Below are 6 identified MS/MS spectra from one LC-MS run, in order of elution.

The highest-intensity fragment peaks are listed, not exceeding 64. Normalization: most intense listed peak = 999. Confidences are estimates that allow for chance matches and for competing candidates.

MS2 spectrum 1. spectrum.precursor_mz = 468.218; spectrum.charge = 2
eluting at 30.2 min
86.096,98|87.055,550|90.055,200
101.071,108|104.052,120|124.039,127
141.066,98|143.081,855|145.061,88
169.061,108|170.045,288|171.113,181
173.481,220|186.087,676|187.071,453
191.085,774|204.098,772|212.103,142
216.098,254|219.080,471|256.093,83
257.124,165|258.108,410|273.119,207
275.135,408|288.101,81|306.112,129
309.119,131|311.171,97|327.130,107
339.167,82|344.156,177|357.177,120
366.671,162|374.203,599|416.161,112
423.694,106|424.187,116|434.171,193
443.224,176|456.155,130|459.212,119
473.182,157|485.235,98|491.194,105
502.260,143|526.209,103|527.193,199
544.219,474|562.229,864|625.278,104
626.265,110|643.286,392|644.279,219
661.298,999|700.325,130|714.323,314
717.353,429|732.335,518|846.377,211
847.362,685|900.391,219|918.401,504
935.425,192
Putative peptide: SMSQGAVANA
Assignment confidence: 0.99
PTMs: none
Molecular formula: C36H62N12O15S
Theoretical neutral mass: 934.4178 Da
Matched peaks: 87.055 (imm(N)), 90.055 (y1+), 101.071 (imm(Q)), 104.052 (imm(M)), 171.113 (AV internal), 186.087 (y2-H2O+), 187.071 (y2-NH3+), 191.085 (a2+), 204.098 (y2+), 216.098 (SQ internal), 219.080 (b2+), 257.124 (y3-H2O+), 258.108 (y3-NH3+), 273.119 (SQG internal), 275.135 (y3+), 288.101 (b3-H2O+), 306.112 (b3+), 344.156 (SQGA internal), 357.177 (y4-NH3+), 374.203 (y4+), 416.161 (b4-H2O+), 434.171 (b4+), 459.212 (precursor-H2O++), 473.182 (b5-H2O+), 485.235 (y6-NH3+), 491.194 (b5+), 502.260 (y6+), 544.219 (b6-H2O+), 562.229 (b6+), 643.286 (b7-H2O+), 661.298 (b7+), 700.325 (y8-NH3+), 714.323 (b8-H2O+), 717.353 (y8+), 732.335 (b8+), 846.377 (b9+), 935.425 (precursor+)

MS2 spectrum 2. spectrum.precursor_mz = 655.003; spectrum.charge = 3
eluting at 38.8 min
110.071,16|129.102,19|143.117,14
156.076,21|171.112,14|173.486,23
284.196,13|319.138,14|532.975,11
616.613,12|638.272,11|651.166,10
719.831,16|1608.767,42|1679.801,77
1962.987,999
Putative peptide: GLLAAVSSSKASNSKQDYH
Assignment confidence: 0.90
PTMs: none
Molecular formula: C83H135N25O30
Theoretical neutral mass: 1961.9807 Da
Matched peaks: 110.071 (imm(H)), 143.117 (a2+), 156.076 (y1+), 171.112 (b2+), 284.196 (b3+), 319.138 (y2+), 719.831 (y13++), 1608.767 (y15+), 1679.801 (y16+), 1962.987 (precursor+)

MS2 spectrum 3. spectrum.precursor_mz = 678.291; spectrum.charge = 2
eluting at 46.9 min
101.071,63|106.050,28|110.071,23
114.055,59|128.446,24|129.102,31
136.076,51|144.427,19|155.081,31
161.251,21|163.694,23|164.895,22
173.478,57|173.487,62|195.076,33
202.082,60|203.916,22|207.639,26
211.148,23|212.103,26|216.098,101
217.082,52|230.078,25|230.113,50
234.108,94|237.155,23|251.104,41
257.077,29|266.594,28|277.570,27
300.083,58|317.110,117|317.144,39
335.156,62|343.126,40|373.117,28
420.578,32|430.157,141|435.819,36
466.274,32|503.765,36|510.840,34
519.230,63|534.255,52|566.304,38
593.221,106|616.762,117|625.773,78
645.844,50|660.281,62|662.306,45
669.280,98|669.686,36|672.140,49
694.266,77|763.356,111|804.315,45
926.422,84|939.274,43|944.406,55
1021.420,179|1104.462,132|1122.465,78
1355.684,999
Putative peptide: (+42.01)-ASNDYTQQATQS
Assignment confidence: 0.99
PTMs: acetylation on the N-terminus
Molecular formula: C54H82N16O25
Theoretical neutral mass: 1354.5637 Da
Matched peaks: 101.071 (imm(Q)), 106.050 (y1+), 114.055 (b1+), 136.076 (imm(Y)), 216.098 (y2-H2O+), 217.082 (y2-NH3+), 234.108 (y2+), 317.110 (SND internal), 317.144 (y3-H2O+), 335.156 (y3+), 430.157 (b4+), 534.255 (y5+), 593.221 (b5+), 662.306 (y6+), 669.280 (precursor-H2O++), 694.266 (b6+), 763.356 (y7+), 804.315 (b7-H2O+), 926.422 (y8+), 1021.420 (b9+), 1104.462 (b10-H2O+), 1122.465 (b10+)

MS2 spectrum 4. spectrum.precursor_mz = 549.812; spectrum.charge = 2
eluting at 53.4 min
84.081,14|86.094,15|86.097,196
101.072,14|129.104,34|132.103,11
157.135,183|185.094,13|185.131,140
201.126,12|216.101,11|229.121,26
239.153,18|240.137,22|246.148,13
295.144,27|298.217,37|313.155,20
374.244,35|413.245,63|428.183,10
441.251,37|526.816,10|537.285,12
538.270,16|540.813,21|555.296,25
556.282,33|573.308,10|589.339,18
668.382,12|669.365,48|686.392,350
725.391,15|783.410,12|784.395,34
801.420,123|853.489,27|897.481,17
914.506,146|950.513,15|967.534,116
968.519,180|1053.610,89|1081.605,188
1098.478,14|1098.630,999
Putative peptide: ALLDPSQKNL
Assignment confidence: 0.99
PTMs: none
Molecular formula: C48H83N13O16
Theoretical neutral mass: 1097.6081 Da
Matched peaks: 84.081 (imm(K-NH3)), 86.097 (imm(L/I)), 101.072 (imm(Q)), 132.103 (y1+), 157.135 (a2+), 185.094 (PS internal), 185.131 (b2+), 216.101 (SQ internal), 229.121 (y2-NH3+), 246.148 (y2+), 295.144 (PSQ-H2O internal), 298.217 (b3+), 313.155 (PSQ internal), 374.244 (y3+), 413.245 (b4+), 428.183 (DPSQ internal), 441.251 (PSQK internal), 540.813 (precursor-H2O++), 555.296 (PSQKN internal), 589.339 (y5+), 668.382 (y6-H2O+), 669.365 (y6-NH3+), 686.392 (y6+), 725.391 (b7+), 783.410 (y7-H2O+), 784.395 (y7-NH3+), 801.420 (y7+), 853.489 (b8+), 897.481 (y8-NH3+), 914.506 (y8+), 950.513 (b9-NH3+), 967.534 (b9+), 1098.630 (precursor+)

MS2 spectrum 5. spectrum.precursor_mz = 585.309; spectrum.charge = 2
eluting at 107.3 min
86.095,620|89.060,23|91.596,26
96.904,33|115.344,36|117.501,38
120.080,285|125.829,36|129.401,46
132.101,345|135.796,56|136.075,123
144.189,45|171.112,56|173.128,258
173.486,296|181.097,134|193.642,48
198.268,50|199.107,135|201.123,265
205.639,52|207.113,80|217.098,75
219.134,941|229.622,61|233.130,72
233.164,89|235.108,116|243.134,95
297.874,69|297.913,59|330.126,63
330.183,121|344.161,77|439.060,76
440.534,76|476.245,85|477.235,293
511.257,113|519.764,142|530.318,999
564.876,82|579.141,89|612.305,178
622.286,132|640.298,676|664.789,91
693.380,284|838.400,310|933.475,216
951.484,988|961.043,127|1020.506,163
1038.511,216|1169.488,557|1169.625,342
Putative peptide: FSLEYPTISL
Assignment confidence: 0.99
PTMs: none
Molecular formula: C56H84N10O17
Theoretical neutral mass: 1168.6016 Da
Matched peaks: 86.095 (imm(L/I)), 120.080 (imm(F)), 132.101 (y1+), 136.075 (imm(Y)), 171.112 (PT-CO internal), 181.097 (PT-H2O internal), 199.107 (PT internal), 201.123 (y2-H2O+), 207.113 (a2+), 217.098 (b2-H2O+), 219.134 (y2+), 235.108 (b2+), 243.134 (LE internal), 330.183 (b3-H2O+), 477.235 (b4+), 530.318 (y5+), 612.305 (a5+), 622.286 (b5-H2O+), 640.298 (b5+), 693.380 (y6+), 838.400 (b7+), 933.475 (b8-H2O+), 951.484 (b8+), 1020.506 (b9-H2O+), 1038.511 (b9+)

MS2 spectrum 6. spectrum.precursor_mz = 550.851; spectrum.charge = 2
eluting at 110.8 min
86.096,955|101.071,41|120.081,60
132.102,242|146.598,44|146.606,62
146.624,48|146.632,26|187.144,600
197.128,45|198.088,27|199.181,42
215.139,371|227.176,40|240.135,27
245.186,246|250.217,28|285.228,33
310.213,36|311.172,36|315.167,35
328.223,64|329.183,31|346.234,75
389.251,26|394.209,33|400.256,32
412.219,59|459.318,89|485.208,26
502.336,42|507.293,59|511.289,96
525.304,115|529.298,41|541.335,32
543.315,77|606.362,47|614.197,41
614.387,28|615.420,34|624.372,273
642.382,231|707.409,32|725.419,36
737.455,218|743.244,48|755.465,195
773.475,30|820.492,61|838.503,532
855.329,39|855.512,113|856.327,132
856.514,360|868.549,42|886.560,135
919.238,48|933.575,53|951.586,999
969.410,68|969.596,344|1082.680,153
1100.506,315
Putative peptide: TILGSAVLTLL
Assignment confidence: 0.99
PTMs: none
Molecular formula: C51H93N11O15
Theoretical neutral mass: 1099.6853 Da
Matched peaks: 86.096 (imm(L/I)), 132.102 (y1+), 187.144 (a2+), 197.128 (b2-H2O+), 215.139 (b2+), 227.176 (y2-H2O+), 245.186 (y2+), 310.213 (b3-H2O+), 315.167 (GSAV internal), 328.223 (b3+), 329.183 (LGSA internal), 346.234 (y3+), 459.318 (y4+), 525.304 (b6-H2O+), 543.315 (b6+), 614.387 (a7+), 624.372 (b7-H2O+), 642.382 (b7+), 737.455 (b8-H2O+), 755.465 (b8+), 773.475 (y8+), 838.503 (b9-H2O+), 856.514 (b9+), 868.549 (y9-H2O+), 886.560 (y9+), 951.586 (b10-H2O+), 969.596 (b10+)

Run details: The sample derives from Homo sapiens. Experimental condition: run type: fraction series; strain: SK-N-MC expressing HLA-A*02:01; material: cells; health: Ewing sarcoma; treatment: untreated; extract: HLA class I peptides (bb7.2 immunoprecipitation); fraction: 8. Data were acquired on peptides that had not been treated with a protease. Data were collected on Orbitrap Fusion.